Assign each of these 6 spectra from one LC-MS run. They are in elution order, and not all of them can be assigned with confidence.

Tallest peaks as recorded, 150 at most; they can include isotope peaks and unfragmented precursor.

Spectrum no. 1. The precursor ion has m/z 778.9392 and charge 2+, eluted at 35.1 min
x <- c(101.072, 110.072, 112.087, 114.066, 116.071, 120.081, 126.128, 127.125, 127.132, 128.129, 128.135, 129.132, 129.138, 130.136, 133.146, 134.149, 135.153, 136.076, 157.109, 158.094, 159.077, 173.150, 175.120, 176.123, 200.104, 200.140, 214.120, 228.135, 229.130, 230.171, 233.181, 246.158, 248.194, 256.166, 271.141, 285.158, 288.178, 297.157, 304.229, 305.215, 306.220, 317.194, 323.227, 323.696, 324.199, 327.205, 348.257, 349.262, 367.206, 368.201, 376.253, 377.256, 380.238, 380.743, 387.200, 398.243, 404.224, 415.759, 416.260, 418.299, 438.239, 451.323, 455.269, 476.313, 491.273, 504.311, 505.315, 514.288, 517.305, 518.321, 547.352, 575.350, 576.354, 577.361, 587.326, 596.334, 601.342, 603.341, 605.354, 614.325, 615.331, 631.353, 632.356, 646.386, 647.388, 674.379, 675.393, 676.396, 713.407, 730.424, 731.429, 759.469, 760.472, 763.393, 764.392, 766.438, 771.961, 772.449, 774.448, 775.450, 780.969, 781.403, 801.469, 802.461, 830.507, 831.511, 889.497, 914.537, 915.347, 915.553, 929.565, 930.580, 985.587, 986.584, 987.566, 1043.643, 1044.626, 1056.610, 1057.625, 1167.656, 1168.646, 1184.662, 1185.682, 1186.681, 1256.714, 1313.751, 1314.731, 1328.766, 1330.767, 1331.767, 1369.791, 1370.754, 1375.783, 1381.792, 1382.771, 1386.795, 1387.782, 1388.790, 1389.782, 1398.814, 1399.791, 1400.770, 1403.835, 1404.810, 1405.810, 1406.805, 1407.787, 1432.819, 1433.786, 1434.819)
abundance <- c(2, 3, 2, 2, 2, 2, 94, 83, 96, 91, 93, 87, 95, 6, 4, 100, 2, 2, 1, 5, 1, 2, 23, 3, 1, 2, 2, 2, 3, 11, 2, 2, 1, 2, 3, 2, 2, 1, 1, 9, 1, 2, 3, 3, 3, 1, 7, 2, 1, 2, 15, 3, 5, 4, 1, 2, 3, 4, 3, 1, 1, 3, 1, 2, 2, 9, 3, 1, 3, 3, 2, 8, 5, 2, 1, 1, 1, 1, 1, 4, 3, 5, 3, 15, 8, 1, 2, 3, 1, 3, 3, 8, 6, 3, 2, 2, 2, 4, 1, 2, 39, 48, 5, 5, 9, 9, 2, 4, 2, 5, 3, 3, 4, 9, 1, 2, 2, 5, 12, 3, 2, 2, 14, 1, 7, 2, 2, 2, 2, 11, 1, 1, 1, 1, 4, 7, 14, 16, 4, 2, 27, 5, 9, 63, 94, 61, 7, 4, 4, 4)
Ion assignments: -
Plausible peptides: unassigned

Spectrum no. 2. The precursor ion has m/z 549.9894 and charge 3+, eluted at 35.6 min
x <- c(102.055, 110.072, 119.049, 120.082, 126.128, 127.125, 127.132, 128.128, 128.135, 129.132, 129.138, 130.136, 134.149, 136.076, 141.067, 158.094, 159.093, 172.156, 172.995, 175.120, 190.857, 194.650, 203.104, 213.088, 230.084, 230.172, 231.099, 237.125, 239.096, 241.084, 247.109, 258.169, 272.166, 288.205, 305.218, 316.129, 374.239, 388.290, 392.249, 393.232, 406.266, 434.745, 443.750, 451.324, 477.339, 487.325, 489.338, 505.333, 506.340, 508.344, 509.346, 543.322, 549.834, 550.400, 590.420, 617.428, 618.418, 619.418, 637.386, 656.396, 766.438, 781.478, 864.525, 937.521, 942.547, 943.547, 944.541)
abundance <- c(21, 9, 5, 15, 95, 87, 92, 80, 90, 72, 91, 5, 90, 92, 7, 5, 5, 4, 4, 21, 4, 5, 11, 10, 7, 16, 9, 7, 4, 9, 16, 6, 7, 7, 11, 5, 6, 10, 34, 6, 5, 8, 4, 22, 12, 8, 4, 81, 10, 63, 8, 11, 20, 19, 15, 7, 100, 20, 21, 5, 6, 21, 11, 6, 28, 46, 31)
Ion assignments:
| m/z | ion |
|---|---|
| 451.32 | y1+ |
| 508.34 | y2+ |
| 637.39 | y3+ |
| 766.44 | y4+ |
| 392.25 | b1+ |
| 505.33 | b2+ |
| 618.42 | b3+ |
| 781.48 | b4+ |
| 487.33 | b2-H2O+ |
| 864.53 | b5-H2O+ |
| 477.34 | a2+ |
| 590.42 | a3+ |
| 203.10 | internal-TE-CO |
| 213.09 | internal-TE-H2O |
| 231.10 | internal-TE |
| 102.06 | imm(E) |
| 136.08 | imm(Y) |
| 305.22 | cleaved tag |
| 126.13 | reporter ion |
| 127.13 | reporter ion |
| 127.13 | reporter ion |
| 128.13 | reporter ion |
| 128.14 | reporter ion |
| 129.13 | reporter ion |
| 129.14 | reporter ion |
| 130.14 | reporter ion |
| 134.15 | reporter ion |
| 506.34 | b2+ 13C |
| 509.35 | y2+ 13C |
| 619.42 | b3+ 13C |
Plausible peptides:
  [TMTpro]-SLIYTEEGK[TMTpro] | 0.99
Modified residues: a TMTpro tag on the N-terminus and a TMTpro tag on K9 | Calculated monoisotopic mass: 1646.9376 Da | Mass error: +5.3 ppm | Explained intensity: 77% | Bonds covered: 8 of 8 | Stretches of unproven order: none

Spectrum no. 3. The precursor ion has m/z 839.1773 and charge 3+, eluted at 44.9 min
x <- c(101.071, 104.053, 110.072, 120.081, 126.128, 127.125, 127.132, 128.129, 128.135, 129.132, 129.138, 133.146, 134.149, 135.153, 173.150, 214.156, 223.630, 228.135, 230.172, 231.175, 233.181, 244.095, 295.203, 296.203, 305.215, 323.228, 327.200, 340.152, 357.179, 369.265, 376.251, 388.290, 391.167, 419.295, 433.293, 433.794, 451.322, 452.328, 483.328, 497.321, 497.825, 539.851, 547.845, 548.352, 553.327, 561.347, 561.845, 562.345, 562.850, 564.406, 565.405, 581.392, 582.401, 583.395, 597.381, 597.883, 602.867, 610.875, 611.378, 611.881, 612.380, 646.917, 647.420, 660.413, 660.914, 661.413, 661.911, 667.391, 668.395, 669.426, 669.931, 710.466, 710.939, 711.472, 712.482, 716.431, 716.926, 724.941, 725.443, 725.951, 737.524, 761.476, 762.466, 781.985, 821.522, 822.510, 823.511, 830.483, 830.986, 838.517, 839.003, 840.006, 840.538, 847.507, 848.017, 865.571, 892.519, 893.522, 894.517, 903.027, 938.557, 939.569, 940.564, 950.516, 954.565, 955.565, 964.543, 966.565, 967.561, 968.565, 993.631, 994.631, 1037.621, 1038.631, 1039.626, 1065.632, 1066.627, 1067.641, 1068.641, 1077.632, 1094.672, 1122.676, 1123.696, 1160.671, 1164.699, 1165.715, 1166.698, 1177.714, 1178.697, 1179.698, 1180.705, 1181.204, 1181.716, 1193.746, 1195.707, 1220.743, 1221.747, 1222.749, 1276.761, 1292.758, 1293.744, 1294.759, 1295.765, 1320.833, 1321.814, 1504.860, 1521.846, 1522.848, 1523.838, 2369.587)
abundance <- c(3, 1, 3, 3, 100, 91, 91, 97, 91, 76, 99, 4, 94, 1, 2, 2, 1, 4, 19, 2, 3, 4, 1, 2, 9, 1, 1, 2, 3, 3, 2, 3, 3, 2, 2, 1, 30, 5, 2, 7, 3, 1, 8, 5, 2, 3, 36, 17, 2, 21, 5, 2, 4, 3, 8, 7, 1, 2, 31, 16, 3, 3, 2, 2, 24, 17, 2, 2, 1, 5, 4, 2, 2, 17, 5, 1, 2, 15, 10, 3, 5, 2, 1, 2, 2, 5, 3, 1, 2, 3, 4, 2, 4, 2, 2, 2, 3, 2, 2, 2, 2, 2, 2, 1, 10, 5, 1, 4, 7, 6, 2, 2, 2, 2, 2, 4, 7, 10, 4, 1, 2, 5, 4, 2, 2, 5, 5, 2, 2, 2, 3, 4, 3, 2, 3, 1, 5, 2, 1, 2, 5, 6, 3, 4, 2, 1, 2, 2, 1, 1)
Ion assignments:
| m/z | ion |
|---|---|
| 451.32 | y1+ |
| 564.41 | y2+ |
| 711.47 | y3+ |
| 954.57 | y5+ |
| 1067.64 | y6+ |
| 1195.71 | y7+ |
| 1294.76 | y8+ |
| 737.52 | b1+ |
| 369.27 | b1++ |
| 865.57 | b2+ |
| 433.29 | b2++ |
| 993.63 | b3+ |
| 497.32 | b3++ |
| 1122.68 | b4+ |
| 561.85 | b4++ |
| 1221.75 | b5+ |
| 611.38 | b5++ |
| 1320.83 | b6+ |
| 660.91 | b6++ |
| 724.94 | b7++ |
| 903.03 | b10++ |
| 821.52 | y4-H2O+ |
| 822.51 | y4-NH3+ |
| 1177.71 | y7-H2O+ |
| 1178.70 | y7-NH3+ |
| 1276.76 | y8-H2O+ |
| 1504.86 | y10-H2O+ |
| 553.33 | b4-NH3++ |
| 602.87 | b5-NH3++ |
| 716.43 | b7-NH3++ |
| 830.48 | b9-NH3++ |
| 967.56 | b11-H2O++ |
| 1193.75 | a5+ |
| 228.14 | internal-VQ |
| 244.10 | internal-DQ |
| 357.18 | internal-QEV |
| 101.07 | imm(Q) |
| 120.08 | imm(F) |
| 305.22 | cleaved tag |
| 126.13 | reporter ion |
| 127.13 | reporter ion |
| 127.13 | reporter ion |
| 128.13 | reporter ion |
| 128.14 | reporter ion |
| 129.13 | reporter ion |
| 129.14 | reporter ion |
| 133.15 | reporter ion |
| 134.15 | reporter ion |
| 135.15 | reporter ion |
| 433.79 | b2++ 13C |
| 452.33 | y1+ 13C |
| 497.83 | b3++ 13C |
| 562.35 | b4++ 13C |
| 562.85 | b4++ 13C2 |
| 565.41 | y2+ 13C |
| 611.88 | b5++ 13C |
| 612.38 | b5++ 13C2 |
| 661.41 | b6++ 13C |
| 661.91 | b6++ 13C2 |
| 725.44 | b7++ 13C |
| 725.95 | b7++ 13C2 |
| 823.51 | y4-NH3+ 13C |
| 830.99 | b9-NH3++ 13C |
| 955.57 | y5+ 13C |
| 994.63 | b3+ 13C |
| 1068.64 | y6+ 13C |
| 1179.70 | y7-NH3+ 13C |
| 1222.75 | b5+ 13C |
| 1295.77 | y8+ 13C |
Plausible peptides:
  [TMTpro]-K[TMTpro]QQEVVQIDQFLK[TMTpro] | 0.99
Modified residues: a TMTpro tag on the N-terminus, a TMTpro tag on K1 and a TMTpro tag on K13 | Calculated monoisotopic mass: 2514.4991 Da | Mass error: +4.3 ppm | Explained intensity: 83% | Bonds covered: 11 of 12 | Stretches of unproven order: D9-Q10

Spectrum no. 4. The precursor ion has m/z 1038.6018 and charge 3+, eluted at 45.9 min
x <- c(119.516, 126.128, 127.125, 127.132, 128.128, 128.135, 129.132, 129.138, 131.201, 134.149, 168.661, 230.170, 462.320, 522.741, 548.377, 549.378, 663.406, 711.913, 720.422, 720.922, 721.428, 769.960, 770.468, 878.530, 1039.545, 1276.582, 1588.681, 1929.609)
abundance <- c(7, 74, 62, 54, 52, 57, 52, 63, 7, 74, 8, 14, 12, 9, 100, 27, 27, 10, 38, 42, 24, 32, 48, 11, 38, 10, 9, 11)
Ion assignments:
| m/z | ion |
|---|---|
| 548.38 | y2+ |
| 663.41 | y3+ |
| 462.32 | b3++ |
| 720.42 | b8++ |
| 769.96 | b9++ |
| 711.91 | b8-NH3++ |
| 126.13 | reporter ion |
| 127.13 | reporter ion |
| 127.13 | reporter ion |
| 128.13 | reporter ion |
| 128.14 | reporter ion |
| 129.13 | reporter ion |
| 129.14 | reporter ion |
| 134.15 | reporter ion |
| 549.38 | y2+ 13C |
| 720.92 | b8++ 13C |
| 721.43 | b8++ 13C2 |
| 770.47 | b9++ 13C |
Plausible peptides:
  [TMTpro]-K[TMTpro]VSVSESNVLLDEEVLTDPK[TMTpro] | 0.90
Modified residues: a TMTpro tag on the N-terminus, a TMTpro tag on K1 and a TMTpro tag on K20 | Calculated monoisotopic mass: 3112.7689 Da | Mass error: +4.7 ppm | Explained intensity: 87% | Bonds covered: 5 of 19 | Stretches of unproven order: K1-S3, V4-N8, L10-T17, P19-K20

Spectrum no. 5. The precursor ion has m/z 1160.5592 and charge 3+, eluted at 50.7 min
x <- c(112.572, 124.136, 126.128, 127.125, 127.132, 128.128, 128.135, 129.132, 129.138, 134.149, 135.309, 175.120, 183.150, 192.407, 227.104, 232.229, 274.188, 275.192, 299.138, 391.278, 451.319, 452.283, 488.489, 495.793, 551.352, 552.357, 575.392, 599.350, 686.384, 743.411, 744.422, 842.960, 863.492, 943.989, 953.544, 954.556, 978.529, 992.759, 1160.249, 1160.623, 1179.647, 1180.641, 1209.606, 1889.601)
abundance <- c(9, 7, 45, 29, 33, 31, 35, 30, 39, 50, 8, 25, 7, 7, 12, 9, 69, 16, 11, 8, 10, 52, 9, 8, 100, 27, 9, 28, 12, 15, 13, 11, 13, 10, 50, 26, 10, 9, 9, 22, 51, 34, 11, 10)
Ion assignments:
| m/z | ion |
|---|---|
| 175.12 | y1+ |
| 274.19 | y2+ |
| 599.35 | y5+ |
| 686.38 | y6+ |
| 743.41 | y7+ |
| 953.54 | y9+ |
| 1179.65 | y11+ |
| 452.28 | b1+ |
| 551.35 | b2+ |
| 863.49 | b5+ |
| 978.53 | b6+ |
| 227.10 | internal-EP |
| 299.14 | internal-PGGS |
| 126.13 | reporter ion |
| 127.13 | reporter ion |
| 127.13 | reporter ion |
| 128.13 | reporter ion |
| 128.14 | reporter ion |
| 129.13 | reporter ion |
| 129.14 | reporter ion |
| 134.15 | reporter ion |
| 275.19 | y2+ 13C |
| 552.36 | b2+ 13C |
| 1180.64 | y11+ 13C |
Plausible peptides:
  [TMTpro]-FVPSQDTEAGSDMGPGGSFEPEPLGSPLDVR | 0.90
Modified residues: a TMTpro tag on the N-terminus | Calculated monoisotopic mass: 3478.6523 Da | Mass error: +1.0 ppm | Explained intensity: 79% | Bonds covered: 11 of 30 | Stretches of unproven order: P3-Q5, T7-E20, P21-E22, P23-L24, P27-D29

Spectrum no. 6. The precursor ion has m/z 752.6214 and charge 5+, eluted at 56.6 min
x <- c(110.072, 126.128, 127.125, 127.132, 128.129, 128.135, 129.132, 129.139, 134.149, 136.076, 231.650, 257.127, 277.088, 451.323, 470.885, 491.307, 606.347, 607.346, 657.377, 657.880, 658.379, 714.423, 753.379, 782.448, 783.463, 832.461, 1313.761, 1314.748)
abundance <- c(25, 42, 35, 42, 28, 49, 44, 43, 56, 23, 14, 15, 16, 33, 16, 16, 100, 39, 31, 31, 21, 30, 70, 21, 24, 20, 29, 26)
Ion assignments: -
Plausible peptides: unknown

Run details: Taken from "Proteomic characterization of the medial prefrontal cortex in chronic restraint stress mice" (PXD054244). The sample is from Mus musculus. The sample: material: medial prefrontal cortex. The digestion used trypsin. Instrument for these spectra: Orbitrap Fusion Lumos.